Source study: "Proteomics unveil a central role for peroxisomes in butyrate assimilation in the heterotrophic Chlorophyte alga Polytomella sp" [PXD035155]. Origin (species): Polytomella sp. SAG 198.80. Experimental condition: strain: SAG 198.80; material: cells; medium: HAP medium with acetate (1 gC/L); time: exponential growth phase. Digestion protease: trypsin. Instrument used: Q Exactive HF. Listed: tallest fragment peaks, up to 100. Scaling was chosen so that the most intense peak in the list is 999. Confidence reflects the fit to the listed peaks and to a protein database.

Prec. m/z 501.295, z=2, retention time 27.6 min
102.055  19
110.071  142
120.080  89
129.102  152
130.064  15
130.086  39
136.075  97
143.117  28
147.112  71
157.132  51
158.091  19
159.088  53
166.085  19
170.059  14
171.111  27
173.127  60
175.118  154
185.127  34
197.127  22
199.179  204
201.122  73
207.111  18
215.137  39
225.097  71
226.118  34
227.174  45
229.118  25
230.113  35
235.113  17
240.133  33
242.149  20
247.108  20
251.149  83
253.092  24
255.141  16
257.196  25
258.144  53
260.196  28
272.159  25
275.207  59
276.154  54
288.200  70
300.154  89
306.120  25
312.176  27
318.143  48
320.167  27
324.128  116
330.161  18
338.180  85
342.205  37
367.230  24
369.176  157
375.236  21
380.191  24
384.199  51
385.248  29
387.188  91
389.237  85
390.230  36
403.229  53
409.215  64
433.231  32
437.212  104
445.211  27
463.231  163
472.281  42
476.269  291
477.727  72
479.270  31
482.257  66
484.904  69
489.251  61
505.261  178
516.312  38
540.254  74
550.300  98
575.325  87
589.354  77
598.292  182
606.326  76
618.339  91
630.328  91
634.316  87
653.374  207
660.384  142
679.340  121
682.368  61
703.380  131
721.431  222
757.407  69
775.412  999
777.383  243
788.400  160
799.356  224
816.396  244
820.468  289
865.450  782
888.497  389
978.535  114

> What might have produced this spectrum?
{"ILDAISLEK": "secure, 99%"}

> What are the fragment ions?
147.112 -> y1, 276.154 -> y2, 389.237 -> y3, 476.269 -> y4, 589.354 -> y5, 660.384 -> y6, 775.412 -> y7, 888.497 -> y8, 227.174 -> b2, 342.205 -> b3, 129.102 -> y1-H2O, 130.086 -> y1-NH3, 258.144 -> y2-H2O, 757.407 -> y7-H2O, 199.179 -> a2, 272.159 -> int(AIS), 300.154 -> int(LDA), 387.188 -> int(DAIS), 102.055 -> imm(E)

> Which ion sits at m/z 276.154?
For m/z 276.154, the assignment is y2: the last 2 residues (EK), charge 1+.

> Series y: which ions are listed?
y1, y2, y3, y4, y5, y6, y7 and y8.

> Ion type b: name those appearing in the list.
b2 and b3.